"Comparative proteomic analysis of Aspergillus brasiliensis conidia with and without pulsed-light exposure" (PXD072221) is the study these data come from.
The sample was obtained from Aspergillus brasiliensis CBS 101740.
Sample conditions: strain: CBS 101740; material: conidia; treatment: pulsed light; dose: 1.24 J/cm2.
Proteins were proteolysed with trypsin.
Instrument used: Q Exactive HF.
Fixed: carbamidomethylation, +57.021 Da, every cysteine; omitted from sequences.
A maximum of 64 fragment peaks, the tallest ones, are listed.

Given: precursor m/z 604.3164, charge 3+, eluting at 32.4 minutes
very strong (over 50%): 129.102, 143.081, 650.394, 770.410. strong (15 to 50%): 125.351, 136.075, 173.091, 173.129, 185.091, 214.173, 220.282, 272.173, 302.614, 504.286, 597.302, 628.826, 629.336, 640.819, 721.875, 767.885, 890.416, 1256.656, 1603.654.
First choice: AAEPSVSFKEDPVGHIK
Match confidence: 0.90
Elemental formula: C81H127N21O26; Intensity explained: 56%; Bonds covered: 5 of 16; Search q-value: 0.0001; Source protein: Calnexin (ASPBRDRAFT_27695, A0A1L9USY7); Neutral mass: 1809.927 Da; Order not shown by the fragments: S5-V6, S7-D11, P12-K17
Fragment annotation:
650.394	y6
1256.656	y11
628.826	y11^2
721.875	y13^2
770.410	y14^2
143.081	b2
129.102	y1-H2O
185.091	int. PS
504.286	int. PVGHI